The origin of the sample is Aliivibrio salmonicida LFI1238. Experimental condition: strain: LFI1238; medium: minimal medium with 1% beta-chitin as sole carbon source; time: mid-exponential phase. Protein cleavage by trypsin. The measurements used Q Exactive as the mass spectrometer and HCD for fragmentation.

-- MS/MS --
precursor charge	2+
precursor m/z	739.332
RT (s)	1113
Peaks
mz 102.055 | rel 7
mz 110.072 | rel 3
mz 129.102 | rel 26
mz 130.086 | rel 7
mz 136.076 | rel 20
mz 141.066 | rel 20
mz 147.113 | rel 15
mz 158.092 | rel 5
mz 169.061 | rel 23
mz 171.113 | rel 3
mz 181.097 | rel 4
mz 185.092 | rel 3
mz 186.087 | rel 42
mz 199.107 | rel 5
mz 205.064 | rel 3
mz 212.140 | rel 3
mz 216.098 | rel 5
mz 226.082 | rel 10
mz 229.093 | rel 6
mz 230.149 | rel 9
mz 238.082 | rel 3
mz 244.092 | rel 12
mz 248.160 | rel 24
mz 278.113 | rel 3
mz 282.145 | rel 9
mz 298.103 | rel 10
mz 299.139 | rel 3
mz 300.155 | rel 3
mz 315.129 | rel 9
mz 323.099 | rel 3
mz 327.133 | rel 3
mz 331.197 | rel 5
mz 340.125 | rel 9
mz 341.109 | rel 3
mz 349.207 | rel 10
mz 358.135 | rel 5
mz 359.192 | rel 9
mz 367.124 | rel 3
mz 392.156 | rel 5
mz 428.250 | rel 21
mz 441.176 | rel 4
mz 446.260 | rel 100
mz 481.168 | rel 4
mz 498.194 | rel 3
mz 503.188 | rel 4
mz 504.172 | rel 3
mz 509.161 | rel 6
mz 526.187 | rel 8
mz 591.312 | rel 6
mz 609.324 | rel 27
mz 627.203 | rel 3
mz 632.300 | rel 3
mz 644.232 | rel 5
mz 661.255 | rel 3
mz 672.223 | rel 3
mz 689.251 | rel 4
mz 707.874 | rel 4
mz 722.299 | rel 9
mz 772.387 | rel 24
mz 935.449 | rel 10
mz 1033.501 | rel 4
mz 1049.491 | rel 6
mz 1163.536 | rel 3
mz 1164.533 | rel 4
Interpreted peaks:
y1 +K: 147.113
y2 +T: 248.160
y3 +T: 349.207
y4 +P: 446.260
y5 +Y: 609.324
y6 +Y: 772.387
y7 +Y: 935.449
y8 +N: 1049.491
y9 +N: 1163.536
b2 +AN: 186.087
b3 +E: 315.129
y1-H2O: 129.102
y1-NH3: 130.086
y2-H2O: 230.149
y3-H2O: 331.197
y4-H2O: 428.250
y5-H2O: 591.312
b2-NH3: 169.061
b3-NH3: 298.103
b5-NH3: 526.187
b6-NH3: 689.251
a2: 158.092
PT-CO internal: 171.113
PT-H2O internal: 181.097
PT internal: 199.107
NE-CO internal: 216.098
NE-H2O internal: 226.082
NN internal: 229.093
NE internal: 244.092
NY internal: 278.113
PTT-H2O internal: 282.145
YY-CO internal: 299.139
PTT internal: 300.155
YY internal: 327.133
NEN-H2O internal: 340.125
NEN internal: 358.135
NNY internal: 392.156
NYY internal: 441.176
E immonium: 102.055
Y immonium: 136.076
Top candidate: ANENNYYYPTTK [confident, 99%]
Explained intensity: 82% | Neutral mass: 1476.649 Da | Residues the ladder does not order: A1-N2